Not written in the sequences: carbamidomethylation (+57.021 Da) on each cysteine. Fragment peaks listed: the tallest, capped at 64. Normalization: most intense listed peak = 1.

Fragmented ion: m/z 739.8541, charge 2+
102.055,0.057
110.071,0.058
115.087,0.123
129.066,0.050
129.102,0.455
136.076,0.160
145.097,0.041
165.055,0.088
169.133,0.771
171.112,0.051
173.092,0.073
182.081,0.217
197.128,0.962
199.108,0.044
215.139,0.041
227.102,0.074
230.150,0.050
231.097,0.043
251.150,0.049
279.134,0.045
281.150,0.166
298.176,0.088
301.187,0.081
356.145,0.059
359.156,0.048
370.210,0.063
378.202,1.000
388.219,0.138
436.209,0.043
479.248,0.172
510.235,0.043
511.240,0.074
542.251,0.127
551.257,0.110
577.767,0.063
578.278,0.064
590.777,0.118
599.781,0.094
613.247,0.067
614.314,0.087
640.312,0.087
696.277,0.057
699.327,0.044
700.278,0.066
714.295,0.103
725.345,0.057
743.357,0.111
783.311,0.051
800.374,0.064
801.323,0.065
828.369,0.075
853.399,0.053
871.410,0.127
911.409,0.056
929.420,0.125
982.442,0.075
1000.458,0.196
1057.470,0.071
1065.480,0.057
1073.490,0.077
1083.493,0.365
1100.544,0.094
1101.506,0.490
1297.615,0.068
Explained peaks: y1 +Y = 182.08, y2 +V = 281.15, y3 +P = 378.20, y4 +T = 479.25, b2 +AT = 173.09, b3 +K = 301.19, b4 +S = 388.22, b6 +PE = 614.31, b7 +E = 743.36, b8 +G = 800.37, b9 +A = 871.41, b9^2+ = 436.21, b10 +E = 1000.46, b11 +T = 1101.51, b11^2+ = 551.26, b12^2+ +P = 599.78, b13 +V = 1297.62, b4-H2O = 370.21, b7-H2O = 725.35, b9-H2O = 853.40, b10-H2O = 982.44, b11-H2O = 1083.49, b11-H2O^2+ = 542.25, b12-H2O^2+ = 590.78, b13-H2O^2+ = 640.31, a2 = 145.10, internal GA = 129.07, internal PV-CO = 169.13, internal TP-CO = 171.11, internal PV = 197.13, internal TP = 199.11, internal PE = 227.10, internal TK = 230.15, internal ET = 231.10, internal TPV = 298.18, internal PEE = 356.15, internal GAET = 359.16, internal PEEGAE = 613.25, immonium E = 102.06, immonium Y = 136.08
Suggested sequence: ATKSPEEGAETPVY
Match confidence: high
Mods: none
Elemental formula: C64H99N15O25
Calculated mass: 1477.6937 Da
Mass error: -0.0 ppm
Intensity explained: 77%
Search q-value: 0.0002
Organism: Homo sapiens
Precursor neutral mass: 1477.694 Da

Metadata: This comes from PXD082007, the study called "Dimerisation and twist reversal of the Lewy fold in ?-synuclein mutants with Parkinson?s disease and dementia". Source organism: Homo sapiens. Experimental condition: material: brain; extract: sarkosyl-insoluble fraction; method: label-free LC-MS/MS, Q Exactive Plus. The digestion used trypsin. Method used for fragmentation: HCD.